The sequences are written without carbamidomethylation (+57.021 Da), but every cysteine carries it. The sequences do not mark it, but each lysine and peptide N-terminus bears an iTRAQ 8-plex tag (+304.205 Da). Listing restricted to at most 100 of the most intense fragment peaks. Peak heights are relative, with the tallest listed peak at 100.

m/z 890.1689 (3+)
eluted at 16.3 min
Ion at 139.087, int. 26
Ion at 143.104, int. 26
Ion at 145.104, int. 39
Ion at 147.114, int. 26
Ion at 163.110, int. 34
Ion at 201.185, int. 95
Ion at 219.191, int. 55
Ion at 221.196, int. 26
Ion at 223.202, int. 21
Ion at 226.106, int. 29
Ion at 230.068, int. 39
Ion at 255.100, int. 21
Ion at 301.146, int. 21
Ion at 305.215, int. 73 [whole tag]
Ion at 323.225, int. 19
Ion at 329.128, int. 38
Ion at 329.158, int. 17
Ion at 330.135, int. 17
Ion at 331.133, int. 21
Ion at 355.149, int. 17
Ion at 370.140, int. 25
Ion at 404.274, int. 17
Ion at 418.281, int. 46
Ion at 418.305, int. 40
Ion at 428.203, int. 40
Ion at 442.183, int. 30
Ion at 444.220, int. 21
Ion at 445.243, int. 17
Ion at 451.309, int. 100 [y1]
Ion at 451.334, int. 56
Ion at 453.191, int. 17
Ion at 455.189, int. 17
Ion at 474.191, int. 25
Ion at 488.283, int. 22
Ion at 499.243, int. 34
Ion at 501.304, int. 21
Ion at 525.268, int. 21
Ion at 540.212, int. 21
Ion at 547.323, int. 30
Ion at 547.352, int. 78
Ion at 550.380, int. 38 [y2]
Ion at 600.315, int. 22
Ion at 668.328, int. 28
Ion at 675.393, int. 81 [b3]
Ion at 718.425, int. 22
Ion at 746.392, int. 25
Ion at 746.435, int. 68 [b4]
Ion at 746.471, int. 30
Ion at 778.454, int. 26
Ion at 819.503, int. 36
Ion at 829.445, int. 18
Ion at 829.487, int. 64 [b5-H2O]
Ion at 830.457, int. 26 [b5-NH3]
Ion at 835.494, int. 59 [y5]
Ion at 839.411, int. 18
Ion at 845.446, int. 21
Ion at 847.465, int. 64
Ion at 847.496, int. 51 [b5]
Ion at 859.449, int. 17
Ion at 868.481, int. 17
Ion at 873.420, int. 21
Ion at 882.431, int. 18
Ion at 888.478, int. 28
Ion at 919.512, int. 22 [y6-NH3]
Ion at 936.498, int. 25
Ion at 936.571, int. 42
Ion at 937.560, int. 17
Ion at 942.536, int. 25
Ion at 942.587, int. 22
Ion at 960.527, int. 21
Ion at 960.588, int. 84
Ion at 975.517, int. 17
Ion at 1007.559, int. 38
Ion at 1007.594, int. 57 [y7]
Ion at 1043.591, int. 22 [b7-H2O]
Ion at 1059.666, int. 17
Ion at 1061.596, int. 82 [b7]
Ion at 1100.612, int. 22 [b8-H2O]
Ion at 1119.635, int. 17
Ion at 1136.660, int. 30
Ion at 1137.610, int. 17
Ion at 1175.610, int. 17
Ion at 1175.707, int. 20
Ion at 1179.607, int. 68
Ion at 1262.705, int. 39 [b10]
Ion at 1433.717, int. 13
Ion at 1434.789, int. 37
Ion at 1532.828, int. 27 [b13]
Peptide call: LEQATITGGSGNVEATGNNVK - 0.99
PTMs: only the fixed ones; Elemental formula: C98[13C]14H190N32[15N]2O40; Calculated monoisotopic mass: 2667.4289 Da; Precursor mass error: +21.0 ppm; Matched intensity: 28%; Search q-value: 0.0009; Species: Arachis hypogaea; Neutral mass: 2667.485 Da; Residues the ladder does not order: L1-Q3, I6-T7, G8-S10, G11-V13, A15-T16, G17-N19

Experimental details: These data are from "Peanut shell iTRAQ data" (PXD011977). Derived from Arachis hypogaea. Experimental condition: run type: fraction series; material: shell; extract: high-pH reversed-phase peptide fraction; itraq channels: mixed treatment conditions. The protease here was trypsin. Instrument of acquisition: TripleTOF 5600.